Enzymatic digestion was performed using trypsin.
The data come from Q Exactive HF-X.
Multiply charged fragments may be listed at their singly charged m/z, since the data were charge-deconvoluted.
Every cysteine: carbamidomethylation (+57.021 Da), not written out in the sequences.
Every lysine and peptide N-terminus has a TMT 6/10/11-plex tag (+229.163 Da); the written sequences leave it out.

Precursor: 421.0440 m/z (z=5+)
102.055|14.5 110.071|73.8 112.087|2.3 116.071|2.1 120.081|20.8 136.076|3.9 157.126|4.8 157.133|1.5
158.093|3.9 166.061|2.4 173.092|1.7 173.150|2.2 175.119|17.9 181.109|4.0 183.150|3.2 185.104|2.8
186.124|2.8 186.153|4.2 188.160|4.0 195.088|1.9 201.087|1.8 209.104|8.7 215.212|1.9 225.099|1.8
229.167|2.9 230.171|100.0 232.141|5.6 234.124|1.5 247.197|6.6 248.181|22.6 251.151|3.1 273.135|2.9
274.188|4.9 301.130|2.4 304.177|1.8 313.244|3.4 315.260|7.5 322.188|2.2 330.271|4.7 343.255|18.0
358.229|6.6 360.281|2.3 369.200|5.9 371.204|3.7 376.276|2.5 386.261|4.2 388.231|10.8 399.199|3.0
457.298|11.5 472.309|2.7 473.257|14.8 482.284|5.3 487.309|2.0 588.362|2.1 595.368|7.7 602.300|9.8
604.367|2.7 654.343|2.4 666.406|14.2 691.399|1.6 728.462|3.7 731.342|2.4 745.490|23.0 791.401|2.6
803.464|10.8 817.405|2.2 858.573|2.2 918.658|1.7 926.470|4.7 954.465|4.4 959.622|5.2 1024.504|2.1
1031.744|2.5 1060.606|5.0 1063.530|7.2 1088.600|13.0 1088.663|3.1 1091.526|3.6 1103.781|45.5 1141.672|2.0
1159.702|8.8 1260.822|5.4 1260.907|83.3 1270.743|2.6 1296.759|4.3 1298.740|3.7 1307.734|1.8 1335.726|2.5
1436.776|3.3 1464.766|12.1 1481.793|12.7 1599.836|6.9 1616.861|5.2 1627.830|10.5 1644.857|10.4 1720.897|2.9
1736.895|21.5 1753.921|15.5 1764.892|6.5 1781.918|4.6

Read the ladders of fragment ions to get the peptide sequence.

Precursor: m/z 421.0440; charge: 5+; neutral mass: 2100.184 Da.

y ions in order from the C-terminus, measured from water plus a proton (19.018):
y1 175.119: +156.101 = R
y2 232.141: +57.022 = G
y3 369.200: +137.059 = H
y4 482.284: +113.084 = L/I
y5 595.368: +113.084 = L/I
y6 666.406: +71.038 = A
y7 803.464: +137.058 = H
From the end of the y ladder to the whole peptide (MH+): 1297.73 = a gap that this step does not resolve

The b series is read from the N-terminus and starts from a proton (1.007):
b1 358.229: +357.222 = Q with the terminal +229.16
b2 473.257: +115.028 = D
b3 602.300: +129.043 = E
b4 731.342: +129.042 = E
b5 1088.600: +357.258 = K(+229.16)
b7 1298.740: +210.140 = a gap (could be L/I + P, in either order)

These steps get as far as QDEEK[210.140]HALLHGR, leaving the gaps open. Any L could be I.

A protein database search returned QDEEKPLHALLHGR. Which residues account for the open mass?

210.140: PL, 210.137 by calculation
Total: 2100.185 Da calculated, 2100.184 Da from the precursor.

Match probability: 99%
Peak identities: 102.06: immonium E; 110.07: immonium H; 112.09: immonium R-NH3; 158.09: y1-NH3; 175.12: y1; 185.10: y3(2+); 230.17: tag ion; 232.14: y2; 322.19: int(LHA); 358.23: b1; 369.20: y3; 473.26: b2; 482.28: y4; 595.37: y5; 602.30: b3; 666.41: y6; 731.34: b4; 803.46: y7; 1060.61: a5; 1088.60: b5; 1270.74: a7; 1298.74: b7